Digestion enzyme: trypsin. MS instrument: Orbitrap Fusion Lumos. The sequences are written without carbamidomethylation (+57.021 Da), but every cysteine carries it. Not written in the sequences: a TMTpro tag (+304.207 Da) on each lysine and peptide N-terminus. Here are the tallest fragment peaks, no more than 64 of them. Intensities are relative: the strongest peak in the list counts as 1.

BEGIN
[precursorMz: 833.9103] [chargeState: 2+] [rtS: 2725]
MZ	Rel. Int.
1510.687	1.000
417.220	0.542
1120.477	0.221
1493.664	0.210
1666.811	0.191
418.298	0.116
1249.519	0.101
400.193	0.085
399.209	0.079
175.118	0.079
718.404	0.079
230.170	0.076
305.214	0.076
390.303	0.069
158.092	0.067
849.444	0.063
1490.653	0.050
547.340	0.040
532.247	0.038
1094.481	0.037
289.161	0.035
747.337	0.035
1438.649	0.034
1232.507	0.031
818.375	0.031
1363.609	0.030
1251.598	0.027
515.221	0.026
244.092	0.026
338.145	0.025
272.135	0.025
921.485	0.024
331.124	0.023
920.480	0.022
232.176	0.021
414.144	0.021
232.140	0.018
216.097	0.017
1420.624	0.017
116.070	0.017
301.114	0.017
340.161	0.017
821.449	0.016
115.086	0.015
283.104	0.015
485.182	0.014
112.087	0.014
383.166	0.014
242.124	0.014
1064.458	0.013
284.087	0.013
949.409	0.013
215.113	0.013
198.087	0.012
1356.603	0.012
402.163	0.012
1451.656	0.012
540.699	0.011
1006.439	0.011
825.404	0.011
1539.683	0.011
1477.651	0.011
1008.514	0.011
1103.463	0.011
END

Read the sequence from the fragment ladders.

The precursor is at m/z 833.9103, its charge is 2+, and its neutral mass is 1665.806 Da.

y series (read from the C-terminus; start 19.018, water plus a proton):
y1 175.118: +156.100 = R
y2 232.140: +57.022 = G
y3 289.161: +57.021 = G
y4 417.220: +128.059 = Q
y5 532.247: +115.027 = D
y7 747.337: +215.090 = perhaps N + T, or Q + S (order unknown)
y8 818.375: +71.038 = A
y9 949.409: +131.034 = M
y10 1006.439: +57.030 = G
y 1120.477: +114.038 = possibly N, or G + G
y 1249.519: +129.042 = E
Subtracting the last y ion from MH+: 417.29 = L/I with the terminal +304.21

b series, N-terminal end first, starting from the mass of a proton (1.007):
b1 418.298: +417.291 = L/I with the terminal +304.21
b2 547.340: +129.042 = E
b 718.404: +171.064 = perhaps G + N (order unknown)
b 849.444: +131.040 = M
b 920.480: +71.036 = A

Result: LE[114.038]GMA[215.090]DQGGR, incomplete where a mass is shown. Mass does not tell L from I, so L stands for either.

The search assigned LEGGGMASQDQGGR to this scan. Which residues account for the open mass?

- GG: calculated 114.043, observed 114.038
- SQ: calculated 215.091, observed 215.090
Calculated mass 1665.807 Da; observed 1665.806 Da.

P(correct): 99%
Interpreted peaks:
y1 175.12
y2 232.14
y3 289.16
y4 417.22
y5 532.25
y7 747.34
y8 818.38
y9 949.41
y10 1006.44
y12 1120.48
y13 1249.52
b1 418.30
b2 547.34
b5 718.40
b6 849.44
b7 920.48
y1-17 158.09
y2-17 215.11
y3-17 272.14
y4-18 399.21
y4-17 400.19
y5-17 515.22
a1 390.30
a6 821.45
parent 1666.81
internal SQ-18 198.09
internal SQ 216.10
internal QD 244.09
internal DQG 301.11
internal SQD 331.12
internal ASQD 402.16
immonium R-17 112.09
cleaved tag 305.21
b7 13C 921.49